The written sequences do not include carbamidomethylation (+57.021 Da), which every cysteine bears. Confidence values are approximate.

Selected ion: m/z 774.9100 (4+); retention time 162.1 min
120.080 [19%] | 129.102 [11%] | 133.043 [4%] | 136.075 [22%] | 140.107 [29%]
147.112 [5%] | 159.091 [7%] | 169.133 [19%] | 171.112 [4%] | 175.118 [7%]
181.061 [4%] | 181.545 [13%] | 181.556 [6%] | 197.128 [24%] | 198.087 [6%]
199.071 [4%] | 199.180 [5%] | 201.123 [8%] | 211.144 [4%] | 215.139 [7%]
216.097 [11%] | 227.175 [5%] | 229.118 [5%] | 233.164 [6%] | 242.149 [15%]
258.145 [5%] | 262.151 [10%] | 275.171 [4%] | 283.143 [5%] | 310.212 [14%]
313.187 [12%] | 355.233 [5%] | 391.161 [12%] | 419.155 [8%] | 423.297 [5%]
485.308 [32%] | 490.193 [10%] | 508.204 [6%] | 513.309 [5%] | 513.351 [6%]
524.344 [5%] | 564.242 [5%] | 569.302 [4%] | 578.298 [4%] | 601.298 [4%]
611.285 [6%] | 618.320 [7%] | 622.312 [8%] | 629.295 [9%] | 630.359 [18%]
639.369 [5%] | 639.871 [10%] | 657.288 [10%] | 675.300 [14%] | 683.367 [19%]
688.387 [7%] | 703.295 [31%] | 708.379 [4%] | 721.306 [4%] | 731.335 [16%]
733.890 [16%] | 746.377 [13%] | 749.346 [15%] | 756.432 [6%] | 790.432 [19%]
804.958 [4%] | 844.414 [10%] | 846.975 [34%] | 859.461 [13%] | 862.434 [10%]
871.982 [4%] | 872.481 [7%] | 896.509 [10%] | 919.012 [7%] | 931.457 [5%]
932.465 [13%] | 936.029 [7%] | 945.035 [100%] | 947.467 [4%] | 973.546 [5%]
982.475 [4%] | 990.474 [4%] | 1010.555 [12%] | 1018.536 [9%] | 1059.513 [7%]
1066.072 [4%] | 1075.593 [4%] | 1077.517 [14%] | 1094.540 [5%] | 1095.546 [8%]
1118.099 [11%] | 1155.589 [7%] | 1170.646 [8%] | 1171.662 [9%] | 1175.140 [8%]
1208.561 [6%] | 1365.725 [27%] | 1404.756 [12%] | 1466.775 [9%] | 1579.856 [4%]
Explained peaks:
147.11 y1
275.17 y2
485.31 y4
756.43 y6
1018.54 y8
1155.59 y9
578.30 y9^2
1365.73 y11
683.37 y11^2
1466.78 y12
733.89 y12^2
1579.86 y13
790.43 y13^2
846.98 y14^2
896.51 y15^2
945.04 y16^2
630.36 y16^3
1010.56 y17^2
1118.10 y19^2
508.20 b5
749.35 b7
862.43 b8
1077.52 b10
1208.56 b11
129.10 y1-H2O
258.15 y2-NH3
936.03 y16-H2O^2
1066.07 y18-NH3^2
199.07 b2-H2O
419.16 b4-H2O
490.19 b5-H2O
731.34 b7-H2O
844.41 b8-H2O
931.46 b9-H2O
1059.51 b10-H2O
169.13 PV-CO internal
197.13 PV internal
198.09 SQ-H2O internal
199.18 IL-CO internal
201.12 IS internal
211.14 PL internal
215.14 LT internal
216.10 SQ internal
227.18 IL internal
242.15 GK(prop) internal
310.21 PVI internal
313.19 AGK(prop) internal
355.23 GK(prop)I internal
423.30 PVIL internal
524.34 PVILT internal
120.08 imm(F)
136.08 imm(Y)
Candidate peptides:
1. ESGYAGK(prop)ISQMPVILTPLHFDRDPLQK - fairly high
Formula: C140H222N36O41S
Calculated monoisotopic mass: 3095.6114 Da
Bonds covered: 16 of 26
Protein match: GMP synthase [glutamine-hydrolyzing] (GMPS, P49915)
Observed mass: 3095.611 Da

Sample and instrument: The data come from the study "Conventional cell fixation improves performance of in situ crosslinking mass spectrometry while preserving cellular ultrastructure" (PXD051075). The study's record names Escherichia coli and Homo sapiens. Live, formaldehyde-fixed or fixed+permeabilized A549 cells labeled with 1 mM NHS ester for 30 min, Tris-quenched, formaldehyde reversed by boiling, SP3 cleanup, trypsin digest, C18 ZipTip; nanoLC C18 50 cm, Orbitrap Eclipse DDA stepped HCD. Sample conditions: strain: A549; material: cells; treatment: 4% formaldehyde fixation; dose: 1 mM labeling reagent; time: 30 min labeling; medium: Ham's F-12K with 10% FBS. Cleavage enzyme: trypsin. Fragmentation: HCD; instrument: Orbitrap Eclipse.